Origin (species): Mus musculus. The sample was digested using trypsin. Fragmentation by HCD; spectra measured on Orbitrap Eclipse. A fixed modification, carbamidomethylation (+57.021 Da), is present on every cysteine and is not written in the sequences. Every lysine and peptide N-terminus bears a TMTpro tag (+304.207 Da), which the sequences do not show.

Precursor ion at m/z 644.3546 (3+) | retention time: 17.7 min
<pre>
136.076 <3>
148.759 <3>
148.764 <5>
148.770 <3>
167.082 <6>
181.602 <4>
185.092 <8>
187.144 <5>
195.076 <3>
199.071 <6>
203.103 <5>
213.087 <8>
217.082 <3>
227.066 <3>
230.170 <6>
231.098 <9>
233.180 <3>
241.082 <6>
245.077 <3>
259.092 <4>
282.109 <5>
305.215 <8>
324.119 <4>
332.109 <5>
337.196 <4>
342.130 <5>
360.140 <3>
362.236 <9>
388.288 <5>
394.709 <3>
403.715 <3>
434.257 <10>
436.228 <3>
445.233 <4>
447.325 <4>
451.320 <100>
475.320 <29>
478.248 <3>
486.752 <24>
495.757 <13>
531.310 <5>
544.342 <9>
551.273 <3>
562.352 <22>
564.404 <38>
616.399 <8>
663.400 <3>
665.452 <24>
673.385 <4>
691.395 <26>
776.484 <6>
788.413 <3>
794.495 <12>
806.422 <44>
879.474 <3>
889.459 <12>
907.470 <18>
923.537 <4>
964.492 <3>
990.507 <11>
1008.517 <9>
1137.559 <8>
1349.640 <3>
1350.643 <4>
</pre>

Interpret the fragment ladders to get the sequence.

A precursor at m/z 644.3546 with charge 3+ means a neutral mass of 1930.042 Da.

y ladder (C-terminus first), start = water + proton (19.018):
y1 451.320: +432.302 = K(+304.21)
y2 564.404: +113.084 = L/I
y3 665.452: +101.048 = T
y4 794.495: +129.043 = E
y5 923.537: +129.042 = E
Spacing between the final y ion and MH+: 1007.51 = a gap that this step does not resolve

b fragments, read from the N-terminus, starting with one proton (1.007):
b1 362.236: +361.229 = G with the terminal +304.21
b2 475.320: +113.084 = L/I
b3 562.352: +87.032 = S
b4 691.395: +129.043 = E
b5 806.422: +115.027 = D
b6 907.470: +101.048 = T
b7 1008.517: +101.047 = T
b8 1137.559: +129.042 = E

The peptide in the match is GLSEDTTEETLK, at 1930.039 Da by calculation. These steps cannot tell L from I.

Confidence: confident, 99%
Fragment assignments:
* 185.092 = internal TT-H2O
* 199.071 = internal SE-H2O
* 203.103 = internal TT
* 213.087 = internal TE-H2O
* 217.082 = internal SE
* 227.066 = internal ED-H2O
* 231.098 = internal TE
* 241.082 = internal EE-H2O
* 245.077 = internal ED
* 259.092 = internal EE
* 305.215 = intact tag
* 332.109 = internal SED
* 342.130 = internal TEE-H2O
* 360.140 = internal TEE
* 362.236 = b1
* 447.325 = a2
* 451.320 = y1
* 475.320 = b2
* 544.342 = b3-H2O
* 562.352 = b3
* 564.404 = y2
* 663.400 = a4
* 665.452 = y3
* 673.385 = b4-H2O
* 691.395 = b4
* 776.484 = y4-H2O
* 788.413 = b5-H2O
* 794.495 = y4
* 806.422 = b5
* 879.474 = a6
* 889.459 = b6-H2O
* 907.470 = b6
* 923.537 = y5
* 990.507 = b7-H2O
* 1008.517 = b7
* 1137.559 = b8
* 1349.640 = b10-H2O
* 1350.643 = b10-H2O isotope